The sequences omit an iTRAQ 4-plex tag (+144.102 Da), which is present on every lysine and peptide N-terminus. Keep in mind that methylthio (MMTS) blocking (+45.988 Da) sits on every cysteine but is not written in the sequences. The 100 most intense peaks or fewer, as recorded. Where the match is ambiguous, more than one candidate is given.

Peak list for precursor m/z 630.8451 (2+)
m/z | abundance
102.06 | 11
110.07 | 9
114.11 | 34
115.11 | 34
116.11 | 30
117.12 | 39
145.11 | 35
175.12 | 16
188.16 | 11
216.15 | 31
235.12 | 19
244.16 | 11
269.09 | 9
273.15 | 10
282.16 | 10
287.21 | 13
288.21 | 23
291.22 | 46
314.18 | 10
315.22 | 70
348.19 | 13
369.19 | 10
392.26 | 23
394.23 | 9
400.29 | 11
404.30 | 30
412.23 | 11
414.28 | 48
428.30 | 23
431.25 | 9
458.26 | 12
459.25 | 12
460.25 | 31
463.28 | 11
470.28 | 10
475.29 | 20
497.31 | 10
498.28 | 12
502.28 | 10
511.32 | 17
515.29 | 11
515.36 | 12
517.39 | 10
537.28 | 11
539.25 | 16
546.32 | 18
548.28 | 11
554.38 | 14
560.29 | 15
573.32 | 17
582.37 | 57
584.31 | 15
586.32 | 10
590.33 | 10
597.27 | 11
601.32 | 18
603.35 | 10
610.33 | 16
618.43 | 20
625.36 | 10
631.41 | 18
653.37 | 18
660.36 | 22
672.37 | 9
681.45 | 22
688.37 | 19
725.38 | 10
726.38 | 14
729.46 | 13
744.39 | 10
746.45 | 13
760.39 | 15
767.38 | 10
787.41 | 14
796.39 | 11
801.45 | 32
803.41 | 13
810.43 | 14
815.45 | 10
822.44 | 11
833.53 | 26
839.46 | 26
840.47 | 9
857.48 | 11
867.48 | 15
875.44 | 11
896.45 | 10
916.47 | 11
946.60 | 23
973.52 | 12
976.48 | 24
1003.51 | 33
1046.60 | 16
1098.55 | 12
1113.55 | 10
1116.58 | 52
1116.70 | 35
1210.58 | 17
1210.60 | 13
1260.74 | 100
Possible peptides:
* LSDLSPSELR | good
Formula: C51[13C]3H93N14[15N]O19
From protein: Ornithine carbamoyltransferase (argF, A0A2W1KL67)
Residues: 9-18
Order not fixed by the main ion series: P6-E8
Annotated peaks: 114.11 is tag reporter; 115.11 is tag reporter; 116.11 is tag reporter; 117.12 is tag reporter; 175.12 is y1; 288.21 is y2; 460.25 is b3; 584.31 is y5-NH3; 601.32 is y5; 660.36 is b5; 688.37 is y6; 801.45 is y7; 916.47 is y8; 1003.51 is y9

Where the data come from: The sample under study is from Acidithiobacillus ferrooxidans ATCC 53993. The digestion used trypsin. Acquisition instrument: TripleTOF 5600.